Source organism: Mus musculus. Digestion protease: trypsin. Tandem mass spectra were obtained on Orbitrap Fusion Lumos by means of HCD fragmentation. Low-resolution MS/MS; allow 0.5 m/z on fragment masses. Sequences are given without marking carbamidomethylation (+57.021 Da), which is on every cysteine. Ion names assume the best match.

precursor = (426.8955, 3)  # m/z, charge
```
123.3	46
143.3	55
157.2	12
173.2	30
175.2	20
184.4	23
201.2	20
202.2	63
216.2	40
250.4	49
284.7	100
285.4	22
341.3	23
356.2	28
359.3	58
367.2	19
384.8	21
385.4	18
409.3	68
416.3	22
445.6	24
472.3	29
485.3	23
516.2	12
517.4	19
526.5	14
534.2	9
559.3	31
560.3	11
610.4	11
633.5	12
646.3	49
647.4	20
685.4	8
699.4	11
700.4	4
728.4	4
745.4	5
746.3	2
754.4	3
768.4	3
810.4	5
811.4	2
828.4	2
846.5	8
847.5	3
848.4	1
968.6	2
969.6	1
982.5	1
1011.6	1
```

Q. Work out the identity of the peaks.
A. 175.2 y1, 359.3 y3, 472.3 y4, 559.3 y5, 646.3 y6, 745.4 y7, 846.5 y8, 201.2 b2, 534.2 b5, 157.2 y1-H2O, 341.3 y3-H2O, 728.4 y7-NH3, 516.2 b5-H2O, 173.2 a2, 560.3 y5 iso1, 647.4 y6 iso1, 746.3 y7 iso1, 847.5 y8 iso1

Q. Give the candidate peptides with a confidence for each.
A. AETMTVSSLAIR
Match confidence: 99%

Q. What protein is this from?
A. Band 4.1-like protein 1 (Epb41l1, Q9Z2H5), residues 696 to 707.

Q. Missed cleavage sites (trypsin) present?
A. None were missed.

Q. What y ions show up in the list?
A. y1, y3, y4, y5, y6, y7 and y8.

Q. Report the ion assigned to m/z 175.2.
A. The ion y1 accounts for m/z 175.2: the last residue (R), charge 1+.